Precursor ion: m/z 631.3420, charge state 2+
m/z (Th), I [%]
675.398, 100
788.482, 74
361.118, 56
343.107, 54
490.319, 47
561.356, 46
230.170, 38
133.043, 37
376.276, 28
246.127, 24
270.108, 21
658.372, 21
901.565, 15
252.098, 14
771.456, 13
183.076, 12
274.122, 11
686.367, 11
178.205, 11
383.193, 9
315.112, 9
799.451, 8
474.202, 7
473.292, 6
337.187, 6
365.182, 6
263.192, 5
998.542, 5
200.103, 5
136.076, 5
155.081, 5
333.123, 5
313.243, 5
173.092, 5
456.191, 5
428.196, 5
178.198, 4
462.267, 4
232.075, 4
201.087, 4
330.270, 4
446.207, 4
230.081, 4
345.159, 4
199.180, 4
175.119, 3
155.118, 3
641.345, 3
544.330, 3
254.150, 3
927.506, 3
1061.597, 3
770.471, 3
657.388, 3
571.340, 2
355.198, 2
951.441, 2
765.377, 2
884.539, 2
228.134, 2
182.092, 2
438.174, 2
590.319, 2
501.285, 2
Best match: EAC[+57.0215]IINANK[+229.1629] (confidence 0.99)
Modified residues: carbamidomethylation on C3 and a TMT 6/10/11-plex tag on K9 | Precursor error: -0.4 ppm | Bond coverage: 7 of 8 | From protein: Afamin (Afm, O89020) | Taxon: Mus musculus | Precursor neutral mass: 1260.669 Da | Stretches of unproven order: E1-A2
Marked peaks: imm C(cam) (133.043) | a2 (173.092) | b2-H2O (183.076) | b2 (201.087) | int. IN (228.134) | intact tag (230.170) | int. AC[+57.0215] (232.075) | int. C[+57.0215]I-CO (246.127) | int. C[+57.0215]I (274.122) | a3 (333.123) | b3-H2O (343.107) | int. AC[+57.0215]I (345.159) | b3 (361.118) | y1 (376.276) | a4 (446.207) | b4-H2O (456.191) | y2-NH3 (473.292) | b4 (474.202) | y2 (490.319) | y3-NH3 (544.330) | y3 (561.356) | y4-H2O (657.388) | y4-NH3 (658.372) | y4 (675.398) | y5-NH3 (771.456) | y5 (788.482) | y6-NH3 (884.539) | y6 (901.565) | y7 (1061.597)

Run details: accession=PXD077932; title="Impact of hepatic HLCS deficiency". Sample organism: Mus musculus. Experimental condition: run type: fraction series; material: liver; genotype: Hlcs floxed; time: 24 h fasted; tmt mix: eGFP-injected control and iCre-injected Hlcs liver knockout; fraction: 23. Cleaved with trypsin. Instrument: Orbitrap Fusion Lumos (fragmentation by HCD).